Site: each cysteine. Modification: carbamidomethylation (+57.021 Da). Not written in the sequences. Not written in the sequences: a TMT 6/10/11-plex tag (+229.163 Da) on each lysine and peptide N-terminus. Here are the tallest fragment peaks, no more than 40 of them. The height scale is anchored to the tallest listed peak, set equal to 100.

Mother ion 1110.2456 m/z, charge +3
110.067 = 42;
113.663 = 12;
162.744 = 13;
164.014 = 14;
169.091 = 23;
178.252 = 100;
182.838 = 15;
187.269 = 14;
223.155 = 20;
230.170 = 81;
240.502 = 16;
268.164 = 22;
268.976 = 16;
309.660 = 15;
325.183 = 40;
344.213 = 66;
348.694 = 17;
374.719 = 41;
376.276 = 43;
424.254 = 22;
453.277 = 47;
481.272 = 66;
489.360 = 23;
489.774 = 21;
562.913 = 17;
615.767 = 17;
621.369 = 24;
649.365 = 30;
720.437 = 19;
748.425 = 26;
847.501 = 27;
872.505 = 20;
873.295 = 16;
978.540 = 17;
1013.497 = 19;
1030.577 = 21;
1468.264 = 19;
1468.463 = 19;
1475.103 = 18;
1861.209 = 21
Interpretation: NHPAVVMWSVANEPASHLESAGYYLK
Confidence: 0.90
Mods: only the fixed ones
Elemental formula: C146[13C]8H232N36[15N]2O42S
Calculated monoisotopic mass: 3327.7116 Da
Explained intensity: 59%
Bonds covered: 10 of 25
Source protein: Beta-glucuronidase (GUSB, P08236)
Position in protein: 439-464
Order taken from the database: P3-A4, W8-E19, S20-A21, G22-Y24
Peak identities:
376.276	y1
489.360	y2
872.505	y5
1030.577	y7
344.213	b1
481.272	b2
649.365	b4
325.183	b4 2+
748.425	b5
374.719	b5 2+
847.501	b6
424.254	b6 2+
978.540	b7
489.774	b7 2+
453.277	a2
621.369	a4
720.437	a5
268.164	int(PAV)
230.170	tag ion

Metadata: The specimen is from Homo sapiens. Protease for the digest: trypsin. Measured on Q Exactive.